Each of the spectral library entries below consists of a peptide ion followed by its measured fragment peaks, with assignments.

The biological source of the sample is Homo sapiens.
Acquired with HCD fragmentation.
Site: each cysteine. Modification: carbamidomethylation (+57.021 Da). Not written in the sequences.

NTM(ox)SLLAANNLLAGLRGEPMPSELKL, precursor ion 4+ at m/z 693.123
199.181; 271
200.139; 248
201.123; 313
211.144; 205
213.087; 200
216.098; 449 b2
221.095; 299
226.119; 270
227.102; 252
229.095; 252
233.129; 428
242.187; 443 y2-H2O
260.197; 1000 y2
261.123; 483
296.123; 307 PSE-H2O internal
314.134; 388 PSE internal
363.134; 209 b3
373.281; 321 y3
390.166; 818
427.219; 336 PSEL internal
467.228; 233
484.250; 215
537.231; 293
545.234; 383 b5-H2O
555.314; 249 PSELK internal
561.334; 202
563.247; 372 b5
584.320; 307
658.320; 268 b6-H2O
659.314; 287 b6-NH3
674.427; 273
676.332; 387 b6
686.414; 692 y6
687.406; 216
697.403; 234
698.394; 200
729.359; 352 b7-H2O
730.348; 453 b7-NH3
741.377; 226
745.405; 235
747.367; 420 b7
749.409; 722 y14++
757.324; 244
787.509; 240
801.385; 238 b8-NH3
802.407; 237
805.952; 471 y15++
806.454; 563 y15++ isotope
812.408; 403
818.411; 221 b8
870.415; 333
914.501; 337 y8
915.574; 311
925.492; 560
932.451; 223 b9
983.504; 241
1029.471; 201 b10-NH3
1044.594; 296
1046.498; 255 b10
1112.554; 336
1125.540; 428
1238.624; 793
1322.679; 419
1351.702; 400
Confidence: 0.99